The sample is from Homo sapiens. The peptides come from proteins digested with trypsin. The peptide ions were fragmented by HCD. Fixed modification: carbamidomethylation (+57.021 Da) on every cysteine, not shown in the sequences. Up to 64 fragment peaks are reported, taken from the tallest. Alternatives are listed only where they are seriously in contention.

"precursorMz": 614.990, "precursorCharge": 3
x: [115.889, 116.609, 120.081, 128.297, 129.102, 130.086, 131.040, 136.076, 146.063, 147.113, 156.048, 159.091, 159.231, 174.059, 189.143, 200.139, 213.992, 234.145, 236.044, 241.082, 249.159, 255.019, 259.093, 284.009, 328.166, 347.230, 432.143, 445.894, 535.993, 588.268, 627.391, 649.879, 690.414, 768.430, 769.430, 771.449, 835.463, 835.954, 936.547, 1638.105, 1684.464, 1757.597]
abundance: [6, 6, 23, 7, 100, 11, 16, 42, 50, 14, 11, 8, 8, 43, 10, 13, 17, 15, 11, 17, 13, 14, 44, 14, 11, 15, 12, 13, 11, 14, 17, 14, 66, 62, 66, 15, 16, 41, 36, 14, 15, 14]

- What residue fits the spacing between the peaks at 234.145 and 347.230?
  The spacing comes out at 113.085. That corresponds to leucine or isoleucine (L/I), residue mass 113.084.

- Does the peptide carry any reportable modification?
  Reportable modification: yes; acetylation on the N-terminus.

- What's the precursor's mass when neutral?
  It comes to 1841.948 Da, via (m/z − 1.00728) × 3.

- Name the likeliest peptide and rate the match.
  [Acetyl]-MEEIYAKFVSQKISK
Estimated confidence: highly likely

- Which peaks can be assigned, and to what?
  - Imm-F, 120.081
- y1-H2O, 129.102
- y1-NH3, 130.086
- Imm-Y, 136.076
- a1, 146.063
- y1, 147.113
- b1, 174.059
- y2, 234.145
- y3, 347.230
- b3, 432.143
- y11²⁺, 649.879
- y6, 690.414
- y14²⁺, 835.463
- y8, 936.547

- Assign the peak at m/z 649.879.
  m/z 649.879 represents y11²⁺, namely the last 11 residues (YAKFVSQKISK), charge 2+.

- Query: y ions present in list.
  y1, y2, y3, y6, y8, y11 and y14.